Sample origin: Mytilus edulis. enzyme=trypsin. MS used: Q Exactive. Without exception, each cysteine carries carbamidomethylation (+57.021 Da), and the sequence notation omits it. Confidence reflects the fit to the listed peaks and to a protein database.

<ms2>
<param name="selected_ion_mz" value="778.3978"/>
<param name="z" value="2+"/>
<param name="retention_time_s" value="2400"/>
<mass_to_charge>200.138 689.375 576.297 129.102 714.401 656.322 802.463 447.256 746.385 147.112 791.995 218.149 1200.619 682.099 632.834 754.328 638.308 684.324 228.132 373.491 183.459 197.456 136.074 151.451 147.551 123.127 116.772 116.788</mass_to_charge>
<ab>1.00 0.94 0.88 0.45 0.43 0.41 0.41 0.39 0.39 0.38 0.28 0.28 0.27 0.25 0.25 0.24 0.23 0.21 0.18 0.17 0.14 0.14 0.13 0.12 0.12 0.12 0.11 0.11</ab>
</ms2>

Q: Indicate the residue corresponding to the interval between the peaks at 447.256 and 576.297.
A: The match is glutamate (E): gap 129.041, residue mass 129.043.

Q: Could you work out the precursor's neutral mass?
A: 1554.781 Da, calculated as (m/z − 1.00728) × 2.

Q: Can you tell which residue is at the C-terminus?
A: Lysine, written K.

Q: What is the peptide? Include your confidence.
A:
  NLQNM(ox)HLIEQTAK: 99%

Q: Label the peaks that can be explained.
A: 129.102 is y1-18 | 147.112 is y1 | 200.138 is a2 | 218.149 is y2 | 228.132 is b2 | 447.256 is y4 | 576.297 is y5 | 656.322 is y11-17^2 | 689.375 is y6 | 754.328 is b6 | 802.463 is y7